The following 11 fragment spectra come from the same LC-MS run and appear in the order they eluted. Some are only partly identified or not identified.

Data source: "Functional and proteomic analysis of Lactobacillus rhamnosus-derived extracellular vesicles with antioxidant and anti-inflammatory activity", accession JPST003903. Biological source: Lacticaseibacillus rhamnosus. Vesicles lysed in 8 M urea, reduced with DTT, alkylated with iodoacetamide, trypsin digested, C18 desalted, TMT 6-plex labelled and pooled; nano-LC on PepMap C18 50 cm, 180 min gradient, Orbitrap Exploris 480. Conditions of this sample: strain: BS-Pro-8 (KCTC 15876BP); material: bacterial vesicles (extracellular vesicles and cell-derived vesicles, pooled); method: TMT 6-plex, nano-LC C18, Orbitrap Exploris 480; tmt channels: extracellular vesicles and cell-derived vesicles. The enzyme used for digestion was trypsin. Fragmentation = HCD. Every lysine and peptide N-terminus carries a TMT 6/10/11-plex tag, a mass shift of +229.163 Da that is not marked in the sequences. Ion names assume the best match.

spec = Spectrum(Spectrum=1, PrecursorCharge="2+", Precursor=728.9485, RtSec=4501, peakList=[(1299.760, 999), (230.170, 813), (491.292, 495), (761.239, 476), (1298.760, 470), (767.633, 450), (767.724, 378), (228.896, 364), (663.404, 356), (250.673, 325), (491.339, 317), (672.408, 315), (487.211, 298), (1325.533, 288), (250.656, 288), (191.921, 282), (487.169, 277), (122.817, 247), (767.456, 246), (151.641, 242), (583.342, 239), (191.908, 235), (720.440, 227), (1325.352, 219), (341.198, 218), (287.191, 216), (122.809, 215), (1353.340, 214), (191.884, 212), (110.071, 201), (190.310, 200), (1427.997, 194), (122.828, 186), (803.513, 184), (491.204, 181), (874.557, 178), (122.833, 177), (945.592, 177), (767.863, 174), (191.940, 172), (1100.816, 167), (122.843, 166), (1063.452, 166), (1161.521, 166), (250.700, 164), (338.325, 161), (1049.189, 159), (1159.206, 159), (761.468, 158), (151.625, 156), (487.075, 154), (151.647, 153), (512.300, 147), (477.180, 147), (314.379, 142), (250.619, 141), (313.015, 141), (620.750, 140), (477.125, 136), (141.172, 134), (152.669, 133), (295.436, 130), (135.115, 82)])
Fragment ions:
803.513 y5
874.557 y6
945.592 y7
287.191 b1
512.300 b3
583.342 b4
663.404 b9++
720.440 precursor-NH3++
230.170 whole tag
Best candidate: GPQAANVTKL 0.90
Modifications: only the fixed ones
Chemical formula: C59[13C]8H115N15[15N]2O18
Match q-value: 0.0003
From protein: Cold-shock protein (BWR10_02770, A0A0D6UDG8)
Protein positions: 57-66
Precursor neutral mass: 1455.882 Da
Order taken from the database: P2-Q3, N6-K9

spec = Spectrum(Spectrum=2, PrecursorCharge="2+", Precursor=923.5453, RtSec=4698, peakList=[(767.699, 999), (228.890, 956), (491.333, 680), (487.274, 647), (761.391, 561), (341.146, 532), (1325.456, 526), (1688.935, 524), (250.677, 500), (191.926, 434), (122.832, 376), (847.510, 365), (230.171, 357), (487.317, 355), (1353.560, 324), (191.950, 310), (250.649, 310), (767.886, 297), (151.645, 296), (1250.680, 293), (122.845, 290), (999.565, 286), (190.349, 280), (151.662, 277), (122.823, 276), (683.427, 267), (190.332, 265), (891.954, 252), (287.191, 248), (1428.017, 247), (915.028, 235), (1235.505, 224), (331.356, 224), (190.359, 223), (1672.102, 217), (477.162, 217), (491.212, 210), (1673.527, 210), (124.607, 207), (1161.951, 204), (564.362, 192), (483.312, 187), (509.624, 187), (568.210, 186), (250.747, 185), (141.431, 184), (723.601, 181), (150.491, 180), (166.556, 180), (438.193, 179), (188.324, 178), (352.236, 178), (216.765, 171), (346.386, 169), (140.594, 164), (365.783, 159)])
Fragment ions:
847.510 y6
1250.680 y10
287.191 b1
483.312 b3
683.427 b5
999.565 b8
915.028 precursor-NH3++
230.171 whole tag
Best candidate: GPVLSSTQPSVTSK 0.75
Precursor neutral mass: 1845.076 Da

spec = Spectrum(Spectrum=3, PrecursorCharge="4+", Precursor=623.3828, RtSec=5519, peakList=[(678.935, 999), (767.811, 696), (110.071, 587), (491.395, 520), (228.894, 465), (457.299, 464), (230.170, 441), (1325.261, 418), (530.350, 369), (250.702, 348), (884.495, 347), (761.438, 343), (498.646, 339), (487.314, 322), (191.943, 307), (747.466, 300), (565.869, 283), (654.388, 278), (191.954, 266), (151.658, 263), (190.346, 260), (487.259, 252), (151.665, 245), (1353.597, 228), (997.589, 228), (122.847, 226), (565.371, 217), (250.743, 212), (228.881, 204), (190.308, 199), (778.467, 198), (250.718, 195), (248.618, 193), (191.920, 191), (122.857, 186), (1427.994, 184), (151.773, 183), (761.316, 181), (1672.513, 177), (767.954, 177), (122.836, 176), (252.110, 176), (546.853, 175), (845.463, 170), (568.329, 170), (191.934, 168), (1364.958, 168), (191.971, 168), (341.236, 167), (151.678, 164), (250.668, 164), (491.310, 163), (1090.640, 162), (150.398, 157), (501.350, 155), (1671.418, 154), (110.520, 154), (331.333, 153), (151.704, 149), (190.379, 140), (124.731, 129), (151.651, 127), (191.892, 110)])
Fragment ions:
530.350 y3
565.371 y6++
678.935 y8++
747.466 y9++
498.646 y9+++
457.299 b2
997.589 b8
654.388 b14+++
110.071 H immonium
230.170 whole tag
565.869 y6++ iso1
Best candidate: NIPAGTTIHNIELKPGK 0.90
Modifications: only the fixed ones
Chemical formula: C104[13C]12H195N26[15N]3O30
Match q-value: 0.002
From protein: Large ribosomal subunit protein uL2 (rplB, A0A2A5L381)
Protein positions: 134-150
Precursor neutral mass: 2489.502 Da
Order taken from the database: N1-I2, P3-I8, N10-I11, E12-K14, P15-K17

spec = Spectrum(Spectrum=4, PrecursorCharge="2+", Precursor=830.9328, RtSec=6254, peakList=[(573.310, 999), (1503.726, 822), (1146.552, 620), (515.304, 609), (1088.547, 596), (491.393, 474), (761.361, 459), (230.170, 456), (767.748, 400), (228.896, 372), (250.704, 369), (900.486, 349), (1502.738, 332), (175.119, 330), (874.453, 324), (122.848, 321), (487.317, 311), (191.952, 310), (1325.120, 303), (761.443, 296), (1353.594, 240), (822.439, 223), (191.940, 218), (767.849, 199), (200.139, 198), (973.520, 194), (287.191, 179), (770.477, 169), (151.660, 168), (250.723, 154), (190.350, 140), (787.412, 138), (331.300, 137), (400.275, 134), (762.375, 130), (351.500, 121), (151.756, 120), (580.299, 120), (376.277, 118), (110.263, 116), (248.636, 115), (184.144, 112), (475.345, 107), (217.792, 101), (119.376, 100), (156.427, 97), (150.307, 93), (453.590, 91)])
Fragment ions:
175.119 y1
573.310 y5
787.412 y7
900.486 y8
1146.552 y10
287.191 b1
400.275 b2
515.304 b3
761.361 b5
874.453 b6
973.520 b7
1088.547 b8
230.170 whole tag
Best candidate: GIDMDLVDAQQAR 0.99
Modifications: only the fixed ones
Chemical formula: C66[13C]4H118N19[15N]O24S
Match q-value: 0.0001
From protein: DNA topoisomerase 1 (topA, A0AAP8J2R9)
Protein positions: 128-140
Precursor neutral mass: 1659.851 Da
Order taken from the database: M4-D5, A9-A12

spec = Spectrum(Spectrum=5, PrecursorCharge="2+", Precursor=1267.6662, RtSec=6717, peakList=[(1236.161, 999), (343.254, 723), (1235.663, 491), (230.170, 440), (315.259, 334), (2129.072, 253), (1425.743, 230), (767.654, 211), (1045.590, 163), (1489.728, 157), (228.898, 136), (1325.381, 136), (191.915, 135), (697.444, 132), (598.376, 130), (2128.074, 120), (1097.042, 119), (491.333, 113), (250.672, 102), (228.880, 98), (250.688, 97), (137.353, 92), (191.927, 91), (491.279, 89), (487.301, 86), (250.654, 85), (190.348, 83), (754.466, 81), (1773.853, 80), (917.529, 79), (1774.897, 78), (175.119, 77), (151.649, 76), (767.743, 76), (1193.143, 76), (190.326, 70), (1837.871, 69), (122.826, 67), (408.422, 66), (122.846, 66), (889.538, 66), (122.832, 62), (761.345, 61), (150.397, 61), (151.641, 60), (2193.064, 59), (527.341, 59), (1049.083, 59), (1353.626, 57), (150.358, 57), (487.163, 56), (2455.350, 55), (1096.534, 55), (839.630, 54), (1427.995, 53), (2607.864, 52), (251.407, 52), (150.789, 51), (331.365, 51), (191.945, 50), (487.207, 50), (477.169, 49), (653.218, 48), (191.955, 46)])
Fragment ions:
175.119 y1
1489.728 y13
1837.871 y16
1096.534 y20++
343.254 b1
527.341 b3
598.376 b4
697.444 b5
754.466 b6
917.529 b7
1045.590 b8
2128.074 y20-CH4SO
315.259 a1
889.538 a7
1235.663 precursor-CH4SO++
230.170 whole tag
1097.042 y20++ iso1
1236.161 precursor-CH4SO++ iso1
2129.072 y20-CH4SO iso1
Best candidate: IPSAVGYQPTLATEM[Oxidation]GQLQER 0.90
Modifications: oxidation on M15
Chemical formula: C107[13C]4H181N28[15N]O36S
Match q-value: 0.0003
From protein: ATP synthase subunit beta (atpD, A0A171J9P8)
Protein positions: 268-288
Precursor neutral mass: 2533.318 Da
Order taken from the database: P2-S3, P9-E20

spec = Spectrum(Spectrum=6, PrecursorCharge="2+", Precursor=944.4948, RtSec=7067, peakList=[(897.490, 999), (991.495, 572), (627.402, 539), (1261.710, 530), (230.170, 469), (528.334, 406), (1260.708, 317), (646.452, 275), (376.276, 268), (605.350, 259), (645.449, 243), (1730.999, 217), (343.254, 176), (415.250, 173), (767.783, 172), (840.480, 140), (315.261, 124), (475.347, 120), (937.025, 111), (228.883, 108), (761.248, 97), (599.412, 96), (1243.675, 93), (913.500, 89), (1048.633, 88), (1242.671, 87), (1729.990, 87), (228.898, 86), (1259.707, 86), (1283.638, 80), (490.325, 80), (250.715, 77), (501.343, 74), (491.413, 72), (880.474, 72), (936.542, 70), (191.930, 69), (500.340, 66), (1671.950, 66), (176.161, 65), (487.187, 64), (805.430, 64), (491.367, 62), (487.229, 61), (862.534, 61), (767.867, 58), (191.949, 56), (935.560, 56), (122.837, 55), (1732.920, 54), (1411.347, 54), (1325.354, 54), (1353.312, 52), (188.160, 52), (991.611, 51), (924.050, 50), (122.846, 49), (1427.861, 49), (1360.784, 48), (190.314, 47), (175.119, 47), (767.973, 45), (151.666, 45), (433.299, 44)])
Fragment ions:
175.119 y1
897.490 y10
1283.638 y14
343.254 b1
490.325 b2
605.350 b3
805.430 b5
991.495 b7
315.261 a1
230.170 whole tag
Best candidate: IFDAEADPGLGNGGLGR 0.85
Modifications: only the fixed ones
Chemical formula: C79[13C]4H131N22[15N]O27
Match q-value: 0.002
Precursor neutral mass: 1886.975 Da
Order taken from the database: A4-E5, A6-D7, P8-G16

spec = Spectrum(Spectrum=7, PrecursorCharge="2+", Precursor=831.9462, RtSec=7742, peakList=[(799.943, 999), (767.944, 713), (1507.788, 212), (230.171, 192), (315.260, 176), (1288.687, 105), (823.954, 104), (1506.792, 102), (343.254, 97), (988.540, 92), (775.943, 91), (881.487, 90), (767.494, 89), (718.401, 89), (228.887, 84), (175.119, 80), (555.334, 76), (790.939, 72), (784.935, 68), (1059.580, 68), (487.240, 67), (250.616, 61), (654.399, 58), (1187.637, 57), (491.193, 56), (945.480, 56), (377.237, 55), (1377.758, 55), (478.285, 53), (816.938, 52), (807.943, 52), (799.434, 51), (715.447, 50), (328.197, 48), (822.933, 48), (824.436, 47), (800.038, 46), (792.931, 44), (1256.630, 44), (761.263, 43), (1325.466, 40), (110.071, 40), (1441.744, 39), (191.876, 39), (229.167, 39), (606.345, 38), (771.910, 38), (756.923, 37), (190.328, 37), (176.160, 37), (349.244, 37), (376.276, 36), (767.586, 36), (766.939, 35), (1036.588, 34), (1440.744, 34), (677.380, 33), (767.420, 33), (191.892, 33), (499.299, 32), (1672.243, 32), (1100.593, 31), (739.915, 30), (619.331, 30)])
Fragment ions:
175.119 y1
945.480 y9
343.254 b1
619.331 b3
718.401 b4
1100.593 b8
328.197 y3-NH3
499.299 y5-CH4SO
881.487 y9-CH4SO
1256.630 y12-CH4SO
555.334 b3-CH4SO
654.399 b4-CH4SO
1036.588 b8-CH4SO
315.260 a1
799.943 precursor-CH4SO++
822.933 precursor-H2O++
230.171 whole tag
Best candidate: IM[Oxidation]EVPVGEAM[Oxidation]IGR 0.90
Modifications: oxidation on M2 and oxidation on M10
Chemical formula: C68[13C]4H124N17[15N]O22S2
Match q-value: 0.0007
From protein: ATP synthase subunit alpha (atpA, A0AAP8J1P8)
Protein positions: 94-106
Precursor neutral mass: 1661.878 Da
Order taken from the database: M2-E3, P5-E8, A9-G12

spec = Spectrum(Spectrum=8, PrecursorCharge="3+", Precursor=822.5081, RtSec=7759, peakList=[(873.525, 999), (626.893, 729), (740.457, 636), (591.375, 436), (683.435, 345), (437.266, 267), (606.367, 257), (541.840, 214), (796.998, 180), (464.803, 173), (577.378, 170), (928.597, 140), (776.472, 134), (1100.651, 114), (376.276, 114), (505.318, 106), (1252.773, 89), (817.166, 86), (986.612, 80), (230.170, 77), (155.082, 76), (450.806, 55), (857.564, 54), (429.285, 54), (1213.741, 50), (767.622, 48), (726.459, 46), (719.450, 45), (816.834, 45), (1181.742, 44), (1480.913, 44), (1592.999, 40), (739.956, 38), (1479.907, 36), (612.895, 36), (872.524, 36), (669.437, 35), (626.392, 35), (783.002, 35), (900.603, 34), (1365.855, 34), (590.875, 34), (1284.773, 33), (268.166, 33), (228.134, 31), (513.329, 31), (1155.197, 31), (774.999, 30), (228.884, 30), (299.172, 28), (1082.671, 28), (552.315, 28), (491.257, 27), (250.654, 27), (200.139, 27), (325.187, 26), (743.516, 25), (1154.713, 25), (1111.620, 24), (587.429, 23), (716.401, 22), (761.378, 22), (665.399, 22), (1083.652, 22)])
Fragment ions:
376.276 y1
505.318 y2
606.367 y3
719.450 y4
776.472 y5
873.525 y6
437.266 y6++
986.612 y7
1100.651 y8
1213.741 y9
1284.773 y10
587.429 b1
743.516 b3
857.564 b4
429.285 b4++
928.597 b5
464.803 b5++
513.329 b6++
1082.671 b7
541.840 b7++
1181.742 b8
591.375 b8++
1252.773 b9
626.893 b9++
1365.855 b10
683.435 b10++
1479.907 b11
740.457 b11++
1592.999 b12
796.998 b12++
900.603 a5
816.834 precursor-NH3+++
155.082 int(PG)
200.139 int(IN-CO)
228.134 int(IN)
268.166 int(LPG)
299.172 int(AIN)
325.187 int(NLP)
552.315 int(PGVAIN)
230.170 whole tag
817.166 precursor-NH3+++ iso1
1480.913 b11 iso1
Best candidate: KGVNAPGVAINLPGITEK 0.99
Modifications: only the fixed ones
Chemical formula: C103[13C]12H196N25[15N]3O30
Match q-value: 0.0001
From protein: Pyruvate kinase (pyk, A0A7Y7UHL5)
Protein positions: 159-176
Precursor neutral mass: 2464.502 Da
Order taken from the database: G2-V3

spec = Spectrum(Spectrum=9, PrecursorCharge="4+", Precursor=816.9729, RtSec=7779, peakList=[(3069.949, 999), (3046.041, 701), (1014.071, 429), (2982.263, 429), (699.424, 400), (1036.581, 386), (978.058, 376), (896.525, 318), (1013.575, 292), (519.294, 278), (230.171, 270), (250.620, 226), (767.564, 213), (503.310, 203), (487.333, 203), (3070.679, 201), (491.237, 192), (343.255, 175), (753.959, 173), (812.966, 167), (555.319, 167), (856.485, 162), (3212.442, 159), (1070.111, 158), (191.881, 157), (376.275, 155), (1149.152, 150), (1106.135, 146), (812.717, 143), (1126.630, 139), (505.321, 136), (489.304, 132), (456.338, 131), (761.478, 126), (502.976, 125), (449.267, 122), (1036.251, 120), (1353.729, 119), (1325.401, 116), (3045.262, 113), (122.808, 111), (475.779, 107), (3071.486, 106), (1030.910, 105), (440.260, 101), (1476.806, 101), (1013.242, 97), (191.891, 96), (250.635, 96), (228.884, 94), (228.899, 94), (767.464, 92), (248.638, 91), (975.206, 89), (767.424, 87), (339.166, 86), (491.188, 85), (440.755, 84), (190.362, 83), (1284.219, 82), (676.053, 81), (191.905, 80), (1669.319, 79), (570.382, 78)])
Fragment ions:
376.275 y1
505.321 y2
489.304 y4++
753.959 y7++
502.976 y7+++
896.525 y10++
978.058 y11++
1013.575 y12++
676.053 y12+++
1070.111 y13++
1149.152 y15++
343.255 b1
456.338 b2
570.382 b3
699.424 b4
1126.630 b9
812.717 precursor-NH3++++
230.171 whole tag
503.310 y7+++ iso1
812.966 precursor-NH3++++ iso1
1014.071 y12++ iso1
Best candidate: IINEPTASALAYGLDKGDKDEK 0.99
Modifications: only the fixed ones
Chemical formula: C134[13C]16H246N30[15N]4O45
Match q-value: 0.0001
Precursor neutral mass: 3263.862 Da
Order taken from the database: P5-A7, S8-A9, G13-D15, K16-D18, K19-D20

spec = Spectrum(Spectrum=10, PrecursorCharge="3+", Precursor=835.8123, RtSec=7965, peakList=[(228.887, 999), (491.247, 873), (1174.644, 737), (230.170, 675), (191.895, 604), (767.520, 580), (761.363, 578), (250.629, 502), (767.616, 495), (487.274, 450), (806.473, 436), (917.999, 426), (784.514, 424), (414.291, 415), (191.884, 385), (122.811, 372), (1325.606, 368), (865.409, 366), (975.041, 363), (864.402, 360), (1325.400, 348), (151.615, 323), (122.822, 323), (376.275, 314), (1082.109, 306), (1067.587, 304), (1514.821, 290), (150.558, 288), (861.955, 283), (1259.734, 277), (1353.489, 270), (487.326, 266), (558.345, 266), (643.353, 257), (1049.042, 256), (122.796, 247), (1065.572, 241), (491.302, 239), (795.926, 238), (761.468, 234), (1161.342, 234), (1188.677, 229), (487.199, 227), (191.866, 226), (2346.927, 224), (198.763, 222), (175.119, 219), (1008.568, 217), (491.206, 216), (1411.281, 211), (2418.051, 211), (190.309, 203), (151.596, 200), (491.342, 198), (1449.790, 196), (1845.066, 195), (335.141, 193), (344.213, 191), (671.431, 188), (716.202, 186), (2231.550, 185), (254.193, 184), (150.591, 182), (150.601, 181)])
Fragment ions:
376.275 y1
491.302 y2
917.999 y15++
344.213 b1
558.345 b3
671.431 b4
784.514 b5
1065.572 b18++
230.170 whole tag
Best candidate: NTILIMTSNIGATAIRDDK 0.90
Modifications: only the fixed ones
Chemical formula: C102[13C]8H191N27[15N]2O34S
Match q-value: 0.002
Precursor neutral mass: 2504.415 Da
Order taken from the database: T2-I3, M6-D17

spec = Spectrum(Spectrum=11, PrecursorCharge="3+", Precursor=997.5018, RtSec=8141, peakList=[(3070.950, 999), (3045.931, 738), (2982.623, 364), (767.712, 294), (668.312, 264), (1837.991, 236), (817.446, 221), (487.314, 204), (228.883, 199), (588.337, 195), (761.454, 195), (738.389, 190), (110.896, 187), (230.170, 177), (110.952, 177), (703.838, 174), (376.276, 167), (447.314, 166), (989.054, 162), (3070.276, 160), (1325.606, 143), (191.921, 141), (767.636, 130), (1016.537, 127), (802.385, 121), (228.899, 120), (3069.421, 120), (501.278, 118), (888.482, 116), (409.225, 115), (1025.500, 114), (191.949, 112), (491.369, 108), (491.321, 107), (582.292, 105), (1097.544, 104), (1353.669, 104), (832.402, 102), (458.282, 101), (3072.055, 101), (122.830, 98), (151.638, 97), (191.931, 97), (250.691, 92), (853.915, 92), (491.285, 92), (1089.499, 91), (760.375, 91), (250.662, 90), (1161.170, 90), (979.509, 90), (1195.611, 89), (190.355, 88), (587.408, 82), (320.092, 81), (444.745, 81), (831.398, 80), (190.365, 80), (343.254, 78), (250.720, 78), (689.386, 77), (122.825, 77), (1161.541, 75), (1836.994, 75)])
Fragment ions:
501.278 y4
802.385 y7
1089.499 y10
588.337 b3
689.386 b4
817.446 b6
888.482 b7
1016.537 b8
738.389 y7-CH4SO
1025.500 y10-CH4SO
1195.611 y12-CH4SO
230.170 whole tag
Best candidate: NMITGAAQM[Oxidation]DGAILVVAATDGPM[Oxidation]PQTR 0.90
Modifications: oxidation on M9 and oxidation on M23
Chemical formula: C122[13C]4H213N34[15N]O42S3
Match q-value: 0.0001
From protein: Elongation factor Tu (tuf, A0A0D6UBJ9)
Protein positions: 92-118
Precursor neutral mass: 2989.484 Da
Order taken from the database: N1-I3, G5-A6, M9-A17, A18-D20, G21-M23, P24-R27